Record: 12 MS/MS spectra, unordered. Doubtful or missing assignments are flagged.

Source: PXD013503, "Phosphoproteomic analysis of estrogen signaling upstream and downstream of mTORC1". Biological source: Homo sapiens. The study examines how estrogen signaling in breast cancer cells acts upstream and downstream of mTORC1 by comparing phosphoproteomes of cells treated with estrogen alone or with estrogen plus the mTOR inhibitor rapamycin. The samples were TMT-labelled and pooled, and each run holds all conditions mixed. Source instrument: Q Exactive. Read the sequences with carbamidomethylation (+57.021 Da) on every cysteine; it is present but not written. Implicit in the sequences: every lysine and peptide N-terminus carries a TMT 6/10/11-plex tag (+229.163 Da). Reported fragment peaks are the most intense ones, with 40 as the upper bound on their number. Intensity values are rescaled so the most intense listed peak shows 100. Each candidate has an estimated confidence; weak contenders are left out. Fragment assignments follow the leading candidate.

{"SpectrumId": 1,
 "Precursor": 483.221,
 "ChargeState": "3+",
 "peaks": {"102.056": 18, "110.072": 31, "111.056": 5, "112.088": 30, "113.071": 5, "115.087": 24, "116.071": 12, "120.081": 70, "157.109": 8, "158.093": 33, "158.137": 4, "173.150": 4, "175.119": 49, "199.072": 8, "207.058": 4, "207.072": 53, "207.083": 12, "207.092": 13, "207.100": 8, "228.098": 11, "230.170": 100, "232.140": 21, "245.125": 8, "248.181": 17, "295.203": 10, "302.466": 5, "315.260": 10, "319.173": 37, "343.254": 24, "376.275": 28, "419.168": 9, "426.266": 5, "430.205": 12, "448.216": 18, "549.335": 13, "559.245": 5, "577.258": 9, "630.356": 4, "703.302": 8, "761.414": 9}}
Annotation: no assignments
Candidate peptides: no reliable match

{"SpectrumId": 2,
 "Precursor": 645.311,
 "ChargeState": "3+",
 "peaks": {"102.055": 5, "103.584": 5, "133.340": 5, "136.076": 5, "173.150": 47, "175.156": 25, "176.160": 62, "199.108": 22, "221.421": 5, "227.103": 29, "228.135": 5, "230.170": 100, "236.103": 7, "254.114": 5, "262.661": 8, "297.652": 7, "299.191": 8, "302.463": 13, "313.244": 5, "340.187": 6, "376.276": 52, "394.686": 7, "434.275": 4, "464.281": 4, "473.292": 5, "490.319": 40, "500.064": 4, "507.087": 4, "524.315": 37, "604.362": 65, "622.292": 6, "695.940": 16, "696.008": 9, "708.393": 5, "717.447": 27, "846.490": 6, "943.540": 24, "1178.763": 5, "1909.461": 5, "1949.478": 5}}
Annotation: 376.28: y1; 490.32: y2; 604.36: y3; 717.45: y4; 846.49: y5; 943.54: y6; 473.29: y2-NH3; 622.29: b3-H3PO4; 340.19: internal-PEL; 102.06: imm E; 230.17: tag ion
Candidate peptides:
#1 S(+79.97)RS(+79.97)PSSPELNNK, 0.60
#2 S(+79.97)RSPSS(+79.97)PELNNK, 0.20
#3 SRS(+79.97)PSS(+79.97)PELNNK, 0.05
#4 S(+79.97)RSPS(+79.97)SPELNNK, 0.05

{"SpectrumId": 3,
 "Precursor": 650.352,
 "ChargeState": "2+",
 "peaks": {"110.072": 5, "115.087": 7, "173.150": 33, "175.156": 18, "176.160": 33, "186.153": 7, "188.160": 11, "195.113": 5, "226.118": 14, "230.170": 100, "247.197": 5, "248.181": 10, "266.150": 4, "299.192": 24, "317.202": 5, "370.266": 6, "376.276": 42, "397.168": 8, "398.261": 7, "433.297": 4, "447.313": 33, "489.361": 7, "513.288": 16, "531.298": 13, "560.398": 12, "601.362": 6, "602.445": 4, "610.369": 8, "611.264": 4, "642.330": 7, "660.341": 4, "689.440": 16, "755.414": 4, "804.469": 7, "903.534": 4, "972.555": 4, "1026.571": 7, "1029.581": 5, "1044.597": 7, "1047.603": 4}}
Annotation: 376.28: y1; 447.31: y2; 560.40: y3; 689.44: y4; 804.47: y5; 903.53: y6; 397.17: b1; 611.26: b3; 398.26: b2-H3PO4; 513.29: b3-H3PO4; 642.33: b4-H3PO4; 755.41: b5-H3PO4; 601.36: precursor-H3PO4 2+; 230.17: tag ion
Candidate peptides:
#1 S(+79.97)VDEIAK, 0.99
Formula: C48[13C]8H97N10[15N]2O20P

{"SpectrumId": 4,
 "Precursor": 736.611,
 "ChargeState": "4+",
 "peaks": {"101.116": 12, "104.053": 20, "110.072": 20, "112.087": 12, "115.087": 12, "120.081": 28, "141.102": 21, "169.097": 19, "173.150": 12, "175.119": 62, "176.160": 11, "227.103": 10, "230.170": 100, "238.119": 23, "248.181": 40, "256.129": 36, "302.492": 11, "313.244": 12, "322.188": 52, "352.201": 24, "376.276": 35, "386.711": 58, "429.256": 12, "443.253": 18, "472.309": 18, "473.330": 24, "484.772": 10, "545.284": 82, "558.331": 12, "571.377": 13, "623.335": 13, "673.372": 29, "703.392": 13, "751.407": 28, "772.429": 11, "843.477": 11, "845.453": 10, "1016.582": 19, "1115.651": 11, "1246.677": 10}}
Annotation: no assignments
Candidate peptides: not identified

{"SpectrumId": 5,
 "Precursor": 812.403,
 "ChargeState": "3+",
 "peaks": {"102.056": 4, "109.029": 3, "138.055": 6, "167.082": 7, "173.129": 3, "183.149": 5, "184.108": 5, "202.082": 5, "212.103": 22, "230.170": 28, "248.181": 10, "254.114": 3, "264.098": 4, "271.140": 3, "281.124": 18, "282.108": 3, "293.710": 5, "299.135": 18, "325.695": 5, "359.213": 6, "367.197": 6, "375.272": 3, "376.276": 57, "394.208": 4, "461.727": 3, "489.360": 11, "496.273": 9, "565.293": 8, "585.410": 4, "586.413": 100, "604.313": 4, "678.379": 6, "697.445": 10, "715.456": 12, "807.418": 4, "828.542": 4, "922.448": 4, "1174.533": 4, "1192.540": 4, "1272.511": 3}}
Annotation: no assignments
Candidate peptides: none found

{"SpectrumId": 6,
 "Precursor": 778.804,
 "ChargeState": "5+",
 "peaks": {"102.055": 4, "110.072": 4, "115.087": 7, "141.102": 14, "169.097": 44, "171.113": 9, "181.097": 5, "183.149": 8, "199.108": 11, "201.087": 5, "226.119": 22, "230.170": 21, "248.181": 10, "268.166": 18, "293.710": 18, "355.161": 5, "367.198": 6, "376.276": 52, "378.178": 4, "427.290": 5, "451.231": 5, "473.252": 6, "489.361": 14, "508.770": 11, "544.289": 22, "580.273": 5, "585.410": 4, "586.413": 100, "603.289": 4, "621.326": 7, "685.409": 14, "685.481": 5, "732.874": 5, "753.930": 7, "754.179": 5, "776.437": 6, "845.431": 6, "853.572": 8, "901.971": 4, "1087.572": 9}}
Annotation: no assignments
Candidate peptides: no reliable match

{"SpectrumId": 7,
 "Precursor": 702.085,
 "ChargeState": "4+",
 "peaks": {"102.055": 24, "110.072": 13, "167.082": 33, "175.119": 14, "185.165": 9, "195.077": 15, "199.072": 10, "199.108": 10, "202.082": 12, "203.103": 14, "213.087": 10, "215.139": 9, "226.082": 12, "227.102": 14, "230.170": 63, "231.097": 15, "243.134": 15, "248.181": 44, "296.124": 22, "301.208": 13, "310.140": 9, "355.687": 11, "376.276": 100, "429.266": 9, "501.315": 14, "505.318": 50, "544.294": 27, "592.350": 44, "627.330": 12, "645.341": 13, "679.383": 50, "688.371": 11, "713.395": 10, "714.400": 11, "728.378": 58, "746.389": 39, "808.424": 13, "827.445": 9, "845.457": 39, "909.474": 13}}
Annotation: no assignments
Candidate peptides: unassigned

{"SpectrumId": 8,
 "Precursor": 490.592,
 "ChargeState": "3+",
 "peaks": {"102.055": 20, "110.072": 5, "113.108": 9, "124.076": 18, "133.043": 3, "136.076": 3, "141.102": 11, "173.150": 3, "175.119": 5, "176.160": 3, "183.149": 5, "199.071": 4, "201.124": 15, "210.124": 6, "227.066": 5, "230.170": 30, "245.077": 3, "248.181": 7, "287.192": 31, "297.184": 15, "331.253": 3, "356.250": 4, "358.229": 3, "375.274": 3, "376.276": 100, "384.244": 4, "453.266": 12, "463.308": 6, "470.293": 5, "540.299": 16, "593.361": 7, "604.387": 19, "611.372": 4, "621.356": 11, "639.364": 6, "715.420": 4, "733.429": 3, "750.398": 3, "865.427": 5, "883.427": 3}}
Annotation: 376.28: y1; 604.39: y3; 733.43: y4; 287.19: b1; 384.24: b2; 715.42: y4-H2O; 453.27: b3-H3PO4; 540.30: b4-H3PO4; 639.36: b5-H3PO4; 356.25: a2; 227.07: internal-ED-H2O; 245.08: internal-ED; 102.06: imm E; 230.17: tag ion
Candidate peptides:
#1 GPS(+79.97)SVEDIK, 0.75
#2 GPSS(+79.97)VEDIK, 0.25

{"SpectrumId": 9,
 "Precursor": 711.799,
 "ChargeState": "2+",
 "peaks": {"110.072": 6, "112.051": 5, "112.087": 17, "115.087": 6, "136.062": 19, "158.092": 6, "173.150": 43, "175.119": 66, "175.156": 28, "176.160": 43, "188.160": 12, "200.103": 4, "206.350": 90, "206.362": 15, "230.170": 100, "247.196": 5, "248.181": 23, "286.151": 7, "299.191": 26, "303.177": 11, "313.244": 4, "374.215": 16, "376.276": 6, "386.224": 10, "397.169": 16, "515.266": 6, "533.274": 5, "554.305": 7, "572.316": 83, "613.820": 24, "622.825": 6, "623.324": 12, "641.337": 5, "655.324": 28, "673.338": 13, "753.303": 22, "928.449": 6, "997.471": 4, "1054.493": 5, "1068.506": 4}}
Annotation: 175.12: y1; 303.18: y2; 374.22: y3; 572.32: y5; 397.17: b1; 158.09: y1-NH3; 286.15: y2-NH3; 554.31: y5-H2O; 641.34: y6-H3PO4; 928.45: y9-H3PO4; 386.22: b2-H3PO4; 515.27: b3-H3PO4; 753.30: b5-H3PO4; 112.09: imm R-NH3; 230.17: tag ion
Candidate peptides:
#1 S(+79.97)SEAS(+79.97)PTAQR, 0.98
Formula: C48[13C]4H90N15[15N]O26P2

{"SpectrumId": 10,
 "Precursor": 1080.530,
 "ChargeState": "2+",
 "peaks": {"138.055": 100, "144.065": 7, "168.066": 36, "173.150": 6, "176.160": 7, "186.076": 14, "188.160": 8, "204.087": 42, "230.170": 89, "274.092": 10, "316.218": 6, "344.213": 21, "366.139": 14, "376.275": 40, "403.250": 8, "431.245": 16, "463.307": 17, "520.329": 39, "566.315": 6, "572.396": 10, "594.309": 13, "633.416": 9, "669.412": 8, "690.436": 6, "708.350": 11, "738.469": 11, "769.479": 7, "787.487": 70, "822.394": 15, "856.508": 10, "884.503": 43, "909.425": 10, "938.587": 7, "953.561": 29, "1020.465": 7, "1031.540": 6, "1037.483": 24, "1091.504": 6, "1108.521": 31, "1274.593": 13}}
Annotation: 376.28: y1; 463.31: y2; 520.33: y3; 633.42: y4; 690.44: y5; 787.49: y6; 344.21: b1; 431.25: b2; 594.31: b3; 708.35: b4; 822.39: b5; 909.43: b6; 1037.48: b7; 1108.52: b8; 769.48: y6-H2O; 856.51: y7-H3PO4; 953.56: y8-H3PO4; 1020.47: b7-NH3; 1091.50: b8-NH3; 1274.59: b10-H3PO4; 316.22: a1; 403.25: a2; 566.32: a3; 230.17: tag ion
Candidate peptides:
#1 NSYNNSQAPS(+79.97)PGLGSK as its M+1 isotope, 0.99
Formula: C83[13C]8H146N23[15N]2O33P

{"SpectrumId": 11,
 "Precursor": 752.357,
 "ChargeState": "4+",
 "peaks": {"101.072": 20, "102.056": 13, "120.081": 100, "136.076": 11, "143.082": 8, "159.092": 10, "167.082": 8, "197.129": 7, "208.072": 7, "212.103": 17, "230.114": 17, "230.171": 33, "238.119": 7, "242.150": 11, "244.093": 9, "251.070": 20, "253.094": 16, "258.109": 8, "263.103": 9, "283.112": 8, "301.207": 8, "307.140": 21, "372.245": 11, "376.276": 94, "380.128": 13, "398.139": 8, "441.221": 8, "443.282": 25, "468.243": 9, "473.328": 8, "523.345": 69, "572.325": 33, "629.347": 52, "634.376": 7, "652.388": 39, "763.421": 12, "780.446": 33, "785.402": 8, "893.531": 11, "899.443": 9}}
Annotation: no assignments
Candidate peptides: not identified

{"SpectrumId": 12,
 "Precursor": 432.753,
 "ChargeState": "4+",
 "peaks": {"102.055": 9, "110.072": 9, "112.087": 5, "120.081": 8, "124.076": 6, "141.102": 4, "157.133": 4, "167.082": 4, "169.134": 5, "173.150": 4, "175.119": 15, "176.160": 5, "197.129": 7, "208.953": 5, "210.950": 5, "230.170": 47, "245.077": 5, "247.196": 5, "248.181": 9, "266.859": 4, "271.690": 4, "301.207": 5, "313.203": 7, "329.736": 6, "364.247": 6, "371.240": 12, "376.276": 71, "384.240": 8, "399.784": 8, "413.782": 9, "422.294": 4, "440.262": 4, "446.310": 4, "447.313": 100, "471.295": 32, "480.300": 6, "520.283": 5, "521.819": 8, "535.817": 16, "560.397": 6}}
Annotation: no assignments
Candidate peptides: no reliable match